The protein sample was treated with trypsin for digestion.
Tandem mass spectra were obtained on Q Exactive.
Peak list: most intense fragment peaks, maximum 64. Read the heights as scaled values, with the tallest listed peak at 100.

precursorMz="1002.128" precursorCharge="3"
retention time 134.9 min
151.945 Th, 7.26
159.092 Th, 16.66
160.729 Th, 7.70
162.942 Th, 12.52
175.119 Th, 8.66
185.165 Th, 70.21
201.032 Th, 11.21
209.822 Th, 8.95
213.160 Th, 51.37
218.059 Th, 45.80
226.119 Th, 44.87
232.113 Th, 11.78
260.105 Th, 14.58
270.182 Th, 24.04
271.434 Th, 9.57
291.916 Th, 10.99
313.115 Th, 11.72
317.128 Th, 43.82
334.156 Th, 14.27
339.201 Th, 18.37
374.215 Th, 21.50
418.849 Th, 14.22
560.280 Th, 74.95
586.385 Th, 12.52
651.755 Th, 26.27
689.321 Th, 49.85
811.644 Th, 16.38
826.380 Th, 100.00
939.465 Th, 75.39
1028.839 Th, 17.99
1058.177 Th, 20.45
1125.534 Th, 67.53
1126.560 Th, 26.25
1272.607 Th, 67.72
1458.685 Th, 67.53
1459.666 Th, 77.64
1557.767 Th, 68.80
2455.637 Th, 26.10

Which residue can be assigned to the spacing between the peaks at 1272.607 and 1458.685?
The difference is 186.078, which corresponds to tryptophan (W), residue mass 186.079.

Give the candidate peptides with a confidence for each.
IVGC[+57.0215]VC[+57.0215]EEDNTAVVWFWLHEGEAQR
Est. probability: 99%

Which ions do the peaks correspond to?
159.092 [W immonium], 175.119 [y1], 185.165 [a2], 213.160 [b2], 218.059 [internal-GC[+57.0215]], 232.113 [internal-C[+57.0215]V-CO], 260.105 [internal-C[+57.0215]V], 270.182 [b3], 317.128 [internal-VGC[+57.0215]], 334.156 [internal-WF], 374.215 [y3], 560.280 [y5], 826.380 [y7], 939.465 [y8], 1125.534 [y9], 1272.607 [y10], 1458.685 [y11], 1557.767 [y12]

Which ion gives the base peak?
At m/z 826.380: y7, corresponding to the last 7 residues (HEGEAQR), charge 1+.

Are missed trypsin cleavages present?
The peptide contains none.

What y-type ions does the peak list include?
y1, y3, y5, y7, y8, y9, y10, y11 and y12.